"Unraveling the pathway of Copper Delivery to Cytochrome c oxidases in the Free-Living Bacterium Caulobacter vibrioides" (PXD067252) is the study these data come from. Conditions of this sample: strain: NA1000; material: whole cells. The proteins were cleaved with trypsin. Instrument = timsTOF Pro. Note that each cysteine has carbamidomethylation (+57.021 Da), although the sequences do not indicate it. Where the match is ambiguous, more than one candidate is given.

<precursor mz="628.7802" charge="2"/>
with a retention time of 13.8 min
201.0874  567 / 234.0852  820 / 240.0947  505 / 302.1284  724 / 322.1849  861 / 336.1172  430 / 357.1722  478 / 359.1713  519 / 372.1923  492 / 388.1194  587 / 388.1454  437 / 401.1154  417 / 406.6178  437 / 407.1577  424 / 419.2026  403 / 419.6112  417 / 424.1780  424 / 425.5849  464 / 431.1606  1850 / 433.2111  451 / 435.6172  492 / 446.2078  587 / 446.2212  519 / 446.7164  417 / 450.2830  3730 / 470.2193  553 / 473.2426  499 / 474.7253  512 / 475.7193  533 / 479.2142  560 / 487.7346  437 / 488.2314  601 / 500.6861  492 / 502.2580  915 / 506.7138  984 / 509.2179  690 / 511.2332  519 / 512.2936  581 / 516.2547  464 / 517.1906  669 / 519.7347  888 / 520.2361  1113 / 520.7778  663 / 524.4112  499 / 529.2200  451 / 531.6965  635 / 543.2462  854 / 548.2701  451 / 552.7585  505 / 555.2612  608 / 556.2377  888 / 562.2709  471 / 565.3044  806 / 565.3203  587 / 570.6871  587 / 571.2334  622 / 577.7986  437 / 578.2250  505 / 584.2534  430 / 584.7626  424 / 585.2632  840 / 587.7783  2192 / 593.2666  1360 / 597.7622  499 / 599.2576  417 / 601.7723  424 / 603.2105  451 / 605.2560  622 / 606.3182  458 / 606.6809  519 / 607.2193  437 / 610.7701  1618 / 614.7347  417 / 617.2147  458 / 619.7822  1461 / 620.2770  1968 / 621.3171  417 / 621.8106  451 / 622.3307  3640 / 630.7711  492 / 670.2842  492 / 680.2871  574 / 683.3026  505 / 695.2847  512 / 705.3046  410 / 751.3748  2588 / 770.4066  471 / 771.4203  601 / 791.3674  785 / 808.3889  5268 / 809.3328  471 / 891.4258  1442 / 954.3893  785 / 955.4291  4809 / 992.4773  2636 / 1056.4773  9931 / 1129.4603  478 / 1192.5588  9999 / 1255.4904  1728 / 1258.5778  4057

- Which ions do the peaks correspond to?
  y3 450.2830 | y4 565.3044 | y5 622.3307 | y6 751.3748 | y7 808.3889 | y8 955.4291 | y9 1056.4773 | y10^2 593.2666 | b2 201.0874 | y7-17 791.3674 | y8-64 891.4258 | y9-64 992.4773 | y9-18^2 519.7347 | y9-17^2 520.2361 | y10-18^2 584.2534 | b4-18 431.1606 | b6-64 571.2334 | b6-18 617.2147 | p-18^2 619.7822 | p-17^2 620.2770 | internal DFR 419.2026

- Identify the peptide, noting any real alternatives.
  AETM[Oxidation]GEGDFRK - high

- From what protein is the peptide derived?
  Aldo/keto reductase family protein (CCNA_03097, A0A0H3CCD3), residues 222 to 232.

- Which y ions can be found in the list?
  y3, y4, y5, y6, y7, y8, y9 and y10.